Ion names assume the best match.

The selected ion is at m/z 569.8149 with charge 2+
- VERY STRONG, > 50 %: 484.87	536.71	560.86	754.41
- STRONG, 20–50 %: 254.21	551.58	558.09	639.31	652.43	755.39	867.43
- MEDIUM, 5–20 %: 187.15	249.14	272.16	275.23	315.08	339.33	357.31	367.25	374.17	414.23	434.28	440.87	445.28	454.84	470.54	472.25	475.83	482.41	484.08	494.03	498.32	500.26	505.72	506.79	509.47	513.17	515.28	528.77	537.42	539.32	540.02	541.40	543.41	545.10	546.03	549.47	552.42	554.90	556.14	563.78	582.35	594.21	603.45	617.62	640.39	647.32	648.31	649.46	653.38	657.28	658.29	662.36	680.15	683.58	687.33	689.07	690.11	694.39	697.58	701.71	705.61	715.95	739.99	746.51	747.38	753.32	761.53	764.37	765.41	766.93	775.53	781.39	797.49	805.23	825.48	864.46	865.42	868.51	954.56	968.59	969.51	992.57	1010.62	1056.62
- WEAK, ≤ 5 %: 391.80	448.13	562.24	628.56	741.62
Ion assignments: 275.23 -> y3; 374.17 -> y4; 445.28 -> y5; 582.35 -> y6; 639.31 -> y7; 754.41 -> y8; 867.43 -> y9; 434.28 -> y9²⁺; 968.59 -> y10; 484.87 -> y10²⁺; 541.40 -> y11²⁺; 272.16 -> b3; 500.26 -> b5; 694.39 -> b7; 765.41 -> b8; 864.46 -> b9; 992.57 -> b11; 254.21 -> b3-H2O; 367.25 -> b4-H2O; 539.32 -> b6-H2O; 472.25 -> a5; 560.86 -> precursor-H2O²⁺; 640.39 -> y7 13C; 755.39 -> y8 13C; 865.42 -> b9 13C; 868.51 -> y9 13C; 969.51 -> y10 13C
Interpretation: GLTIDGHAVGAK, probability 0.99
Chemical formula: C49H83N15O16
Calculated monoisotopic mass: 1137.6142 Da
Intensity explained: 47%
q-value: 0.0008
Taxon: Homo sapiens
Cleavage: one end was not made by the enzyme
Order taken from the database: G10-A11

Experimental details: The analysed material came from Homo sapiens. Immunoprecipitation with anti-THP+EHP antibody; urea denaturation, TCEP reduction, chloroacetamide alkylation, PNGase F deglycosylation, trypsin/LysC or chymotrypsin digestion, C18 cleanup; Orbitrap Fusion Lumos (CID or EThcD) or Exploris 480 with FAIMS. Experimental condition: method: Orbitrap Fusion Lumos, trypsin digest, CID. Protein cleavage by trypsin. Fragmented by CID. Low-resolution MS/MS; allow 0.5 m/z on fragment masses.